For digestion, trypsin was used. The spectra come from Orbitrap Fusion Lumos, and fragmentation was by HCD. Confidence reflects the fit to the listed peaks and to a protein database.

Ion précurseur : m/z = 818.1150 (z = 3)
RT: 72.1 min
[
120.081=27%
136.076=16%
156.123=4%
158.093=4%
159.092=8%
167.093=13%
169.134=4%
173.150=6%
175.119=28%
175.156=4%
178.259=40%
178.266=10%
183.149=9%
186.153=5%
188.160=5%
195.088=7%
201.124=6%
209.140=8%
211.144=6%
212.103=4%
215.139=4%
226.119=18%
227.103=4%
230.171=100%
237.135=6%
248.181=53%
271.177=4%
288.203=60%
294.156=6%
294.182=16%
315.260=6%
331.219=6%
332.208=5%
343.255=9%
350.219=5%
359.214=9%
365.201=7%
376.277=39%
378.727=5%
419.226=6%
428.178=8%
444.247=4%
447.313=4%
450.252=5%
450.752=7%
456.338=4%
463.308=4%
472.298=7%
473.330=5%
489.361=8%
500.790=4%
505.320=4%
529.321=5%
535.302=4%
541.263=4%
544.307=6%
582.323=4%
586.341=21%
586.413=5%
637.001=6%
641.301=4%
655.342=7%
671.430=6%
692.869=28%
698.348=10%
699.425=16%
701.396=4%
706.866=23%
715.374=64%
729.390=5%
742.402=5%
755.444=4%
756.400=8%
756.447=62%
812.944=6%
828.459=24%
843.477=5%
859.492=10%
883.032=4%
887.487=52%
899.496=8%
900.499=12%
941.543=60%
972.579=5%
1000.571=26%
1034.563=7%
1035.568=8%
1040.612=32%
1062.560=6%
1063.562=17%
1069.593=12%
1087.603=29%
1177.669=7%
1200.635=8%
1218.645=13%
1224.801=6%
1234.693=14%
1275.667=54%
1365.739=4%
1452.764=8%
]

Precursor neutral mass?
2451.323 Da [(m/z − 1.00728) × 3].

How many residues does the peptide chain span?
Peptide length = 21 residues.

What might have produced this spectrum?
[TMT6plex]-ELGGLGMLSMGHVLIPQSDLR, 0.99

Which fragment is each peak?
| m/z | ion |
|---|---|
| 158.093 | y1-NH3 |
| 167.093 | internal-GH-CO |
| 175.119 | y1 |
| 183.149 | internal-IP-CO |
| 195.088 | internal-GH |
| 201.124 | internal-LS |
| 209.140 | internal-HV-CO |
| 211.144 | internal-IP |
| 226.119 | internal-PQ |
| 230.171 | tag ion |
| 237.135 | internal-HV |
| 271.177 | y2-NH3 |
| 288.203 | y2 |
| 294.156 | internal-GHV |
| 331.219 | a1 |
| 350.219 | internal-HVL |
| 359.214 | b1 |
| 428.178 | internal-PQSD |
| 472.298 | b2 |
| 529.321 | b3 |
| 541.263 | internal-PQSDL |
| 586.341 | b4 |
| 671.430 | a5 |
| 698.348 | y6-NH3 |
| 699.425 | b5 |
| 706.866 | b12++ |
| 715.374 | y6 |
| 756.400 | b13++ |
| 756.447 | b6 |
| 812.944 | b14++ |
| 828.459 | y7 |
| 859.492 | a7 |
| 887.487 | b7 |
| 941.543 | y8 |
| 972.579 | a8 |
| 1000.571 | b8 |
| 1040.612 | y9 |
| 1069.593 | b9-H2O |
| 1087.603 | b9 |
| 1177.669 | y10 |
| 1200.635 | b10-H2O |
| 1218.645 | b10 |
| 1234.693 | y11 |
| 1275.667 | b11 |
| 1365.739 | y12 |
| 1452.764 | y13 |

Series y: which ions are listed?
y1, y2, y6, y7, y8, y9, y10, y11, y12 and y13.

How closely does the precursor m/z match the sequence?
Taking 818.1133 as the calculated m/z, the error equals +2.1 ppm.